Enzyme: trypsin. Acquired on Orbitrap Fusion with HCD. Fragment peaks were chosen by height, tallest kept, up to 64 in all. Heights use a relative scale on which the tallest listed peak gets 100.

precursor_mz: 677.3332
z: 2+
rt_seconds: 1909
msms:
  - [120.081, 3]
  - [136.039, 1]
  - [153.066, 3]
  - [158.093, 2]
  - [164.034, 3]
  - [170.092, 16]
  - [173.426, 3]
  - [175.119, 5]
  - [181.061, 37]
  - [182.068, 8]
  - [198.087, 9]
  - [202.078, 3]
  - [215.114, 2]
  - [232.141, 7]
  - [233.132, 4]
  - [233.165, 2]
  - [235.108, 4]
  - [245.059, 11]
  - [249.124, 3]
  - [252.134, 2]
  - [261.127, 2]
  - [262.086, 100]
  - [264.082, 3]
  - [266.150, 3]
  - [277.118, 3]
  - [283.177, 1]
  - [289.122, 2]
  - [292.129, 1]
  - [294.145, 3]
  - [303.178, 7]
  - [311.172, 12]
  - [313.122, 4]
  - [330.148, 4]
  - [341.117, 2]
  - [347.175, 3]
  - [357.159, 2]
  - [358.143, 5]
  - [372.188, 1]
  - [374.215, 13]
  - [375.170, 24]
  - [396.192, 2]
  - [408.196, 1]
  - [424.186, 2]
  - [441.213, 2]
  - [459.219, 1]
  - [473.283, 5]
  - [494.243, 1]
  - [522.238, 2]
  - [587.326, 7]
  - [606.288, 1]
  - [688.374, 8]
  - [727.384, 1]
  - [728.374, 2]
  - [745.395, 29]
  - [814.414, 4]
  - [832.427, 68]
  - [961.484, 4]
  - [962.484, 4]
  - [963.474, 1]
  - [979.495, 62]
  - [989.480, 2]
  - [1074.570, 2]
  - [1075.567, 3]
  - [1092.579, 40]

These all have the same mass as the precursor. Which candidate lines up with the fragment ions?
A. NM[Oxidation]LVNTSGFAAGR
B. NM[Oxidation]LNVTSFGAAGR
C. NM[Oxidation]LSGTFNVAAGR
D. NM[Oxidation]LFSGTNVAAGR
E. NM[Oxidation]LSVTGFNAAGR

D fits best. Count of matched b and y ions: 8 for A, 8 for B, 10 for C, 14 for D and 8 for E.

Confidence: 0.99
Fragment matches:
- 120.081: imm F
- 158.093: y1-NH3
- 175.119: y1
- 198.087: b2-CH4SO
- 215.114: y2-NH3
- 232.141: y2
- 233.132: internal-M[Oxidation]L-CO
- 235.108: internal-FS
- 245.059: b2-NH3
- 261.127: internal-M[Oxidation]L
- 262.086: b2
- 292.129: internal-FSG
- 303.178: y3
- 311.172: b3-CH4SO
- 347.175: a3
- 357.159: b3-H2O
- 358.143: b3-NH3
- 372.188: internal-GTNV
- 374.215: y4
- 375.170: b3
- 408.196: internal-M[Oxidation]LF
- 473.283: y5
- 494.243: a4
- 522.238: b4
- 587.326: y6
- 688.374: y7
- 727.384: y8-H2O
- 728.374: y8-NH3
- 745.395: y8
- 814.414: y9-H2O
- 832.427: y9
- 961.484: y10-H2O
- 962.484: y10-H2O 13C
- 979.495: y10
- 1074.570: y11-H2O
- 1075.567: y11-H2O 13C
- 1092.579: y11